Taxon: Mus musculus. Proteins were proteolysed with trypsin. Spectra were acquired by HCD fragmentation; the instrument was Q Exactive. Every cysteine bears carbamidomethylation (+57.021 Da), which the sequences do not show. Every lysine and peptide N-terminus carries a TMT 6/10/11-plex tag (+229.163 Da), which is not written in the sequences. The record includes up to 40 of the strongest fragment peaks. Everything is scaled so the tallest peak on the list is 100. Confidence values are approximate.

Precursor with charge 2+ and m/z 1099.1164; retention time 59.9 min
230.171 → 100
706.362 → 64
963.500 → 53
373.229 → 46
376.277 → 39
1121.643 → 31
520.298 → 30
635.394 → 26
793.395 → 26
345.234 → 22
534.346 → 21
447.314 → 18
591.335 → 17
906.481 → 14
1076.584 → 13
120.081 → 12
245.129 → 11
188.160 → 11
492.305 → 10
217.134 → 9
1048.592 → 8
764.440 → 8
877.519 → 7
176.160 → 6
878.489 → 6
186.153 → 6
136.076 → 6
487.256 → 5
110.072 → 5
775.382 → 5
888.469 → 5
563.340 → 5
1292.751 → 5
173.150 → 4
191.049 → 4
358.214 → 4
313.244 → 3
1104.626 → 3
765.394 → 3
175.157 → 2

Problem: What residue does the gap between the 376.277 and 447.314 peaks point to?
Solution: Delta = 71.037; match: alanine (A) (residue mass 71.037).

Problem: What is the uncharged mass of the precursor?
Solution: 2196.218 Da, where the mass equals 2 times (m/z − 1.00728).

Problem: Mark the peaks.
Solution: 376.277 (y1 +K); 447.314 (y2 +A); 534.346 (y3 +S); 635.394 (y4 +T); 764.440 (y5 +E); 877.519 (y6 +L); 1121.643 (y8 +PF); 373.229 (b1 +E(+14.02)); 520.298 (b2 +F); 591.335 (b3 +A); 706.362 (b4 +D); 793.395 (b5 +S); 906.481 (b6 +L); 963.500 (b7 +G); 1076.584 (b8 +I); 1104.626 (y8-NH3); 775.382 (b5-H2O); 888.469 (b6-H2O); 345.234 (a1); 492.305 (a2); 563.340 (a3); 878.489 (a6); 1048.592 (a8); 217.134 (PF-CO internal); 245.129 (PF internal); 358.214 (IPF internal); 487.256 (PFLE internal); 120.081 (Imm-F); 230.171 (intact tag)

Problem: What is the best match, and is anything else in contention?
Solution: {"E(+14.02)FADSLGIPFLETSAK": "90%"}

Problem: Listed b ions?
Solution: b1, b2, b3, b4, b5, b6, b7 and b8.